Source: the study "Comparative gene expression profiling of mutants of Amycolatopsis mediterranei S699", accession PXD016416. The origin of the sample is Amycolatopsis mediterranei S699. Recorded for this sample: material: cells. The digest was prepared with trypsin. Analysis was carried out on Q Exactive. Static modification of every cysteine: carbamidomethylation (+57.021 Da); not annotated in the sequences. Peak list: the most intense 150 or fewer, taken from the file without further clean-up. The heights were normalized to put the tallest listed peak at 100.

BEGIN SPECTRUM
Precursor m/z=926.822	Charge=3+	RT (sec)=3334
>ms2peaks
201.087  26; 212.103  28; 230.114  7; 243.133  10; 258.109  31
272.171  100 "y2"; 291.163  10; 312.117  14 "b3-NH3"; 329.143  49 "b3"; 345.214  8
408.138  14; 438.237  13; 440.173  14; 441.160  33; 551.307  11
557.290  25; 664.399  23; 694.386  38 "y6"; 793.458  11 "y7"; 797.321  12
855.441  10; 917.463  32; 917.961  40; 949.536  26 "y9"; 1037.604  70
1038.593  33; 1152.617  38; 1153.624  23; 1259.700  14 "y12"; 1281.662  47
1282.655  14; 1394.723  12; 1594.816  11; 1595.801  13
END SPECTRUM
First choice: NDVLAANYPFATIEPNVGVVPLPDPR [toss-up]
Looks chimeric with: QEAELEDPYILLFGSK, charge 2, m/z 926.47; its peaks: 258.109 is b2; 291.163 is y3; 664.399 is y6; 1037.604 is y9; 1152.617 is y10; 1281.662 is y11